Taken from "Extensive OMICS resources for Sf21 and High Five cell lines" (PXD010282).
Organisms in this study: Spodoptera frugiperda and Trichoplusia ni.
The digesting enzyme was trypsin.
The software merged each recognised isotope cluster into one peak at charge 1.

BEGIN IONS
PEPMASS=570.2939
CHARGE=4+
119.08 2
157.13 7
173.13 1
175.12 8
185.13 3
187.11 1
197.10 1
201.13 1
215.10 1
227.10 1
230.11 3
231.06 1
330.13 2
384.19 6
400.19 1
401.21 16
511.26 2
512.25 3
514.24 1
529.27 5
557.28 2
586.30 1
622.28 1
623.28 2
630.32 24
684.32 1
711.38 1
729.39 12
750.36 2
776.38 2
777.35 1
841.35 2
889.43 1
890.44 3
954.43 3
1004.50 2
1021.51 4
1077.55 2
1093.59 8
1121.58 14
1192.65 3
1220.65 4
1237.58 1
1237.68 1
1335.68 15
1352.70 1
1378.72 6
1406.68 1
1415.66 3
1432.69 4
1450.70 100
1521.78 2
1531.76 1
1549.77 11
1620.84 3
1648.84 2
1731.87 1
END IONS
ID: GRGENPRPGTVVDDVVTQPER (0.99)
Mods: none
Formula: C94H156N32O34
Error: +0.1 ppm
Intensity explained: 82%
Cleavages seen: 11 of 20
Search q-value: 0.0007
Species: Spodoptera frugiperda
Precursor neutral mass: 2277.146 Da
Peak annotations: 175.12 -> y_1, 187.11 -> int VD-CO, 197.10 -> b_2-NH3, 215.10 -> int VD, 227.10 -> int PE, 230.11 -> int TQ, 231.06 -> int DD, 330.13 -> int VDD, 384.19 -> y_3-NH3, 400.19 -> b_4, 401.21 -> y_3, 511.26 -> y_4-H2O, 514.24 -> b_5, 529.27 -> y_4, 630.32 -> y_5, 711.38 -> y_6-H2O, 729.39 -> y_6, 750.36 -> b_7-NH3, 1093.59 -> a_11, 1121.58 -> b_11, 1192.65 -> a_12, 1220.65 -> b_12, 1335.68 -> b_13, 1432.69 -> b_14-H2O, 1450.70 -> b_14, 1521.78 -> a_15, 1531.76 -> b_15-H2O, 1549.77 -> b_15, 1620.84 -> a_16, 1648.84 -> b_16, 1731.87 -> b_17-H2O